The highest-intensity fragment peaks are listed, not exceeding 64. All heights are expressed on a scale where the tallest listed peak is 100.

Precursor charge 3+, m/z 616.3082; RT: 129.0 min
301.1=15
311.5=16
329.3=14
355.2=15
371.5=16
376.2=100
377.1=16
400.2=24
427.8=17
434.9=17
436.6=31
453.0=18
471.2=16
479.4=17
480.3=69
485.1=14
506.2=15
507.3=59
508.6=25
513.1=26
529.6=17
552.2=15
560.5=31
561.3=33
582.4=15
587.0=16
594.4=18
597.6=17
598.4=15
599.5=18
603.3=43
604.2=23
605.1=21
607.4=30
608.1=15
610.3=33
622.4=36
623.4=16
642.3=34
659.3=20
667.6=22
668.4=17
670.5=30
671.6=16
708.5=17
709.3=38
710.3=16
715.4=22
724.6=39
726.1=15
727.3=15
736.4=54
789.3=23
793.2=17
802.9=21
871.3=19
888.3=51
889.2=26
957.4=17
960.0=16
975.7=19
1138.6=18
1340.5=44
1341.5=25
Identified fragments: 376.2 (y1 +K(tmt)); 507.3 (y2 +M); 622.4 (y3 +D); 709.3 (y4 +S); 355.2 (y4++); 436.6 (y5++ +Y); 480.3 (y6++ +S); 529.6 (y7++ +V); 603.3 (y8++ +F); 667.6 (y9++ +E); 724.6 (y10++ +I); 301.1 (b3 +NEG); 400.2 (b4 +V); 513.1 (b5 +I); 642.3 (b6 +E); 789.3 (b7 +F); 888.3 (b8 +V); 1138.6 (b10 +SY); 1340.5 (b12 +SD); 736.4 (b13++ +M); 957.4 (b9-H2O); 479.4 (b9-H2O++); 610.3 (precursor-H2O+++); 377.1 (y1 13C); 623.4 (y3 13C); 710.3 (y4 13C); 889.2 (b8 13C); 1341.5 (b12 13C)
Peptide matches:
1. NEGVIEFVSYSDMK(tmt) | very strong
Calculated monoisotopic mass: 1845.9022 Da
Error: +0.3 ppm
Share of listed intensity explained: 58%
Protein: Serine/arginine-rich splicing factor 4 (SRSF4, Q08170)
Protein positions: 141-154
Precursor neutral mass: 1845.903 Da

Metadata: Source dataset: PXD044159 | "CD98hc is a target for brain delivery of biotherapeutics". This sample is of Homo sapiens origin. Peptides were generated by digestion with trypsin. Acquisition: CID on Orbitrap Fusion. Low-resolution MS/MS; allow 0.5 m/z on fragment masses.